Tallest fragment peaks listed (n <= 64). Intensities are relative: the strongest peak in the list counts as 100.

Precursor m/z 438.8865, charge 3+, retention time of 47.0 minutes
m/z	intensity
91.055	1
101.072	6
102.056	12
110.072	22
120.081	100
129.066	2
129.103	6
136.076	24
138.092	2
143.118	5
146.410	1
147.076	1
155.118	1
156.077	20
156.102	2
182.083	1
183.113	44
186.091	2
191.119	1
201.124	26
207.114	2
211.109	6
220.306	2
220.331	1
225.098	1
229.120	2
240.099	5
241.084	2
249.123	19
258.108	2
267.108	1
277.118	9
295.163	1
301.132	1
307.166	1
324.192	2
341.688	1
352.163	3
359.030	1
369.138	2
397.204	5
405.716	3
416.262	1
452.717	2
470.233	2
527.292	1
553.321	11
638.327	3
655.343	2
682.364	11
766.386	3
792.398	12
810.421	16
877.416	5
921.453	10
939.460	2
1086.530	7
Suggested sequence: EVFEQEIRQH [0.99]
Modified residues: none; Calculated mass: 1313.6364 Da; Precursor mass error: +1.0 ppm; Explained intensity: 71%; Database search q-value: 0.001; Measured neutral mass: 1313.638 Da
Peak assignments:
91.055	1	?
101.072	6	imm(Q)
102.056	12	a1
110.072	22	imm(H)
120.081	100	imm(F)
129.066	2	?
129.103	6	?
136.076	24	?
138.092	2	?
143.118	5	?
146.410	1	?
147.076	1	?
155.118	1	?
156.077	20	y1
156.102	2	?
182.083	1	?
183.113	44	?
186.091	2	?
191.119	1	?
201.124	26	a2
207.114	2	?
211.109	6	b2-H2O
220.306	2	?
220.331	1	?
225.098	1	?
229.120	2	b2
240.099	5	int EQ-H2O
241.084	2	?
249.123	19	int FE-CO
258.108	2	int EQ
267.108	1	y2-NH3
277.118	9	int FE
295.163	1	?
301.132	1	?
307.166	1	?
324.192	2	?
341.688	1	y5++
352.163	3	?
359.030	1	?
369.138	2	?
397.204	5	y6-NH3++
405.716	3	y6++
416.262	1	?
452.717	2	?
470.233	2	y7++
527.292	1	int QEIR
553.321	11	y4
638.327	3	?
655.343	2	?
682.364	11	y5
766.386	3	?
792.398	12	y6-H2O
810.421	16	y6
877.416	5	?
921.453	10	y7-H2O
939.460	2	y7
1086.530	7	y8

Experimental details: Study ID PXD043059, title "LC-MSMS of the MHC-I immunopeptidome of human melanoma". The sample derives from Homo sapiens. Conditions of this sample: extract: MHC class I immunoprecipitated peptides. Digestion protocol: none (no protease). Instrument | orbitrap.